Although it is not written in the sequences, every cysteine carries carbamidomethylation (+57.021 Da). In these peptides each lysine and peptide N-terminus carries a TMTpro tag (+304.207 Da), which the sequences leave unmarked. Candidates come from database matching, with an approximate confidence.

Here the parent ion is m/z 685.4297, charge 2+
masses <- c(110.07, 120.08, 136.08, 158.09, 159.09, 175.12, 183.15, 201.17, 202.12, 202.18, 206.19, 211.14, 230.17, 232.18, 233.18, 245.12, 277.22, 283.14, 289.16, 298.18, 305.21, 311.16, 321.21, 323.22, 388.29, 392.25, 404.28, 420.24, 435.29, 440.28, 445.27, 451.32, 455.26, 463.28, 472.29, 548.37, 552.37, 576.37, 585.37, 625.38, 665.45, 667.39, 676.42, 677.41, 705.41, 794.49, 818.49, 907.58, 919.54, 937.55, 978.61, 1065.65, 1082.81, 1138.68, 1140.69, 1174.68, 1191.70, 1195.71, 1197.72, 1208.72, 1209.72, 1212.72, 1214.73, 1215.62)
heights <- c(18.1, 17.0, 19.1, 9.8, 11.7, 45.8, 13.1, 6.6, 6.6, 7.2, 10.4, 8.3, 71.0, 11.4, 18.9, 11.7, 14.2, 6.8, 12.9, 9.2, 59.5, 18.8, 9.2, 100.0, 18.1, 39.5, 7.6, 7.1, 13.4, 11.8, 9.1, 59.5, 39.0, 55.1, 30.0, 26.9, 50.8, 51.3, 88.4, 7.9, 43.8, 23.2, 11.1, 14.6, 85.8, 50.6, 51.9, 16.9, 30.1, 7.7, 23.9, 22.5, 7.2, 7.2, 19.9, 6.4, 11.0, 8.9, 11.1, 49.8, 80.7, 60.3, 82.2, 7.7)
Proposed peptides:
#1 SAIELTK	99%
PTMs: only the fixed ones; Molecular formula: C49[13C]14H110N10[15N]4O18; Mass error: -1.8 ppm; Intensity explained: 39%; Protein's organism: Homo sapiens; Neutral mass: 1368.845 Da; Residues whose order the peaks leave open: none
Peak identities: 305.21 is intact tag, 392.25 is b1+, 435.29 is a2+, 445.27 is b2-H2O+, 451.32 is y1+, 463.28 is b2+, 548.37 is a3+, 552.37 is y2+, 576.37 is b3+, 665.45 is y3+, 676.42 is precursor-H2O++, 677.41 is a4+, 705.41 is b4+, 794.49 is y4+, 818.49 is b5+, 907.58 is y5+, 919.54 is b6+, 978.61 is y6+

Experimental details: The sample derives from Homo sapiens. Enzyme used for proteolysis: trypsin. Mass spectrometer: Orbitrap Exploris 480. Fragmentation method: HCD.